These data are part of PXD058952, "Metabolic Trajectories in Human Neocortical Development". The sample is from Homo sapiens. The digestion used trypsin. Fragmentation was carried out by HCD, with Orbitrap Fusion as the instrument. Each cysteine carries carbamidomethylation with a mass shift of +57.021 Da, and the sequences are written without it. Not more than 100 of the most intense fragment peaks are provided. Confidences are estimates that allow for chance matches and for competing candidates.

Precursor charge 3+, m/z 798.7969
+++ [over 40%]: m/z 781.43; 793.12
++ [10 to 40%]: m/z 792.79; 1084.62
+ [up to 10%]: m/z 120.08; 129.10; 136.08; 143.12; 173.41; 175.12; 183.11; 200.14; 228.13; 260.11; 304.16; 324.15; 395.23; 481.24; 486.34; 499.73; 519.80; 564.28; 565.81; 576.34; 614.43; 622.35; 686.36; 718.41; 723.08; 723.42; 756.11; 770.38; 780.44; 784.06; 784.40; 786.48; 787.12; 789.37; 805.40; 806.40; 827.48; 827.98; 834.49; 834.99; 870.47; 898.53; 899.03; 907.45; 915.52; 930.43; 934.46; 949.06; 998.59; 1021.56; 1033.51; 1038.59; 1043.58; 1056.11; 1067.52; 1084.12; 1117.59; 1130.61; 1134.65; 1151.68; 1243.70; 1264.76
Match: QVGNVTK[Methyl]PTVIISQEGDKVVIR
Assignment confidence: very likely, 90%
Also possible: none in contention
Precursor mass error: +1.9 ppm; Share of listed intensity explained: 49%; Bond coverage: 15 of 21; Protein: Fatty acid-binding protein, brain (FABP7, O15540); Location: 32-53; Species: Homo sapiens; Neutral mass: 2393.369 Da; Order not shown by the fragments: G3-N4, P8-V10, G16-D17, V19-I21
Peak annotations:
* 793.12 = p-NH3+++
* 792.79 = p-H2O+++
* 1084.62 = y20++ isotope
* 1084.12 = y20++
* 1130.61 = y10
* 949.06 = y17++
* 723.42 = b7-H2O
* 200.14 = a2
* 786.48 = y7
* 723.08 = y20+++
* 915.52 = y8
* 565.81 = y10++
* 228.13 = b2
* 175.12 = y1
* 1243.70 = y11
* 1043.58 = y9
* 1021.56 = b10-NH3
* 481.24 = b5-NH3
* 827.98 = y15++ isotope
* 614.43 = y5
* 998.59 = y18++
* 576.34 = b11++
* 1038.59 = b10
* 899.03 = y16++ isotope
* 622.35 = y11++
* 519.80 = b10++
* 1151.68 = b11
* 1134.65 = b11-NH3
* 827.48 = y15++
* 1264.76 = b12
* 756.11 = y21+++
* 486.34 = y4
* 898.53 = y16++